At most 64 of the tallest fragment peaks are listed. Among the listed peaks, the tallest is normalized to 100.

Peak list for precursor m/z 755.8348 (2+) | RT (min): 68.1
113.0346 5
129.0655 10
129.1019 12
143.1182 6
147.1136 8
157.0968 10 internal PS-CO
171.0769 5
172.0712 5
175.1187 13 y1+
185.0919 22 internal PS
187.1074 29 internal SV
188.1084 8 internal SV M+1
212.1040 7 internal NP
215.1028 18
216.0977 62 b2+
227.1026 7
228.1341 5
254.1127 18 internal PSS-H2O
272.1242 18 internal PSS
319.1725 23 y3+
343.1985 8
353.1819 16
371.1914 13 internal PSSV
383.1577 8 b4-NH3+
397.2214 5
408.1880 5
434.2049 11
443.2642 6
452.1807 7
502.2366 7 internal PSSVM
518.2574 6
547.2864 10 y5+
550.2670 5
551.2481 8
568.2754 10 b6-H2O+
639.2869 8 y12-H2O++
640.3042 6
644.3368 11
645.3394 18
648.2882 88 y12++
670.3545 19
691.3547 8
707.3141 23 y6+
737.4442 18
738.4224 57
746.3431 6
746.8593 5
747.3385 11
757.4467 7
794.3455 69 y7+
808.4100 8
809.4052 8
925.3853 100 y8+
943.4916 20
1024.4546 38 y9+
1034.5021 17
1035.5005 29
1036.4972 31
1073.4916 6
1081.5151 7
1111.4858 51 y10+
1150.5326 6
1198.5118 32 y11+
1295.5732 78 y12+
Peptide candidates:
- TNPSSVMSC(+57.02)IDSGR	near certain, 99%
PTMs: carbamidomethylation on C9
Molecular formula: C58H99N19O24S2
Calculated mass: 1509.6552 Da
Share of listed intensity explained: 62%
Backbone bonds with an ion: 10 of 13
Measured neutral mass: 1509.655 Da

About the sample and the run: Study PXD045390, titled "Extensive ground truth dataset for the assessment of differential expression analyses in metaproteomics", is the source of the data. Peptides were produced with trypsin as the protease. Mass spectrometer Orbitrap Exploris 480, fragmentation HCD.